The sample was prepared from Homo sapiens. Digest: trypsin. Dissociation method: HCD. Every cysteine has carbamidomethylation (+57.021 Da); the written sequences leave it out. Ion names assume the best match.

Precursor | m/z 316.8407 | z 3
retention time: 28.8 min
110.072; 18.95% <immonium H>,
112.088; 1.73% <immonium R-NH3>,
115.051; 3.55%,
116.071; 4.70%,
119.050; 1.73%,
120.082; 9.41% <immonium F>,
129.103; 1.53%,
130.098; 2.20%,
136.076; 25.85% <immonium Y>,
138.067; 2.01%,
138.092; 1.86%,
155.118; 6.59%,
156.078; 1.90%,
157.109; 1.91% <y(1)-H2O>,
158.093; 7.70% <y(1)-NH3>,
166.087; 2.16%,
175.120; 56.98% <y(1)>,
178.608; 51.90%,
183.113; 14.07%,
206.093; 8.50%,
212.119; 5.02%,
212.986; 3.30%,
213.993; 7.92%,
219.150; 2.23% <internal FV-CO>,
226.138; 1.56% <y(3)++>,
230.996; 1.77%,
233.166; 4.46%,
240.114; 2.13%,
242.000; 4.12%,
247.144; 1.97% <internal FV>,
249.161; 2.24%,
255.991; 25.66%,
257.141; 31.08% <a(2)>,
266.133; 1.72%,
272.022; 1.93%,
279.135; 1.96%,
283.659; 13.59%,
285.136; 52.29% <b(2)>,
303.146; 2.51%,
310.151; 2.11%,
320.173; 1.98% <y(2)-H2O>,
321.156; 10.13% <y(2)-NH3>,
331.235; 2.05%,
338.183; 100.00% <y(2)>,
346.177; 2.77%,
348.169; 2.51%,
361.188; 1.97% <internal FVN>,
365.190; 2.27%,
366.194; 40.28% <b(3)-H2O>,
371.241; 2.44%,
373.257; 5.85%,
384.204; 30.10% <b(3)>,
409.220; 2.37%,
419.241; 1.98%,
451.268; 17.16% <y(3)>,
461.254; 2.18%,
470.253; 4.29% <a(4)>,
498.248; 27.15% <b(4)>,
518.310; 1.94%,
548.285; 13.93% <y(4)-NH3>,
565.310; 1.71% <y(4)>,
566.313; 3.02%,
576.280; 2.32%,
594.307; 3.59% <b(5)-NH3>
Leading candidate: HFVNLYR
Confidence in the match: 98%
Alternatives: -
PTMs: none
Molecular formula: C45H65N13O10
Monoisotopic mass: 947.4977 Da
Mass error: +2.7 ppm
Matched intensity: 68%
Backbone bonds with an ion: 5 of 6
Protein match: 2-oxoglutarate and iron-dependent oxygenase domain-containing protein 3 (OGFOD3, Q6PK18)
Organism: Homo sapiens
Observed mass: 947.500 Da
Residues the ladder does not order: H1-F2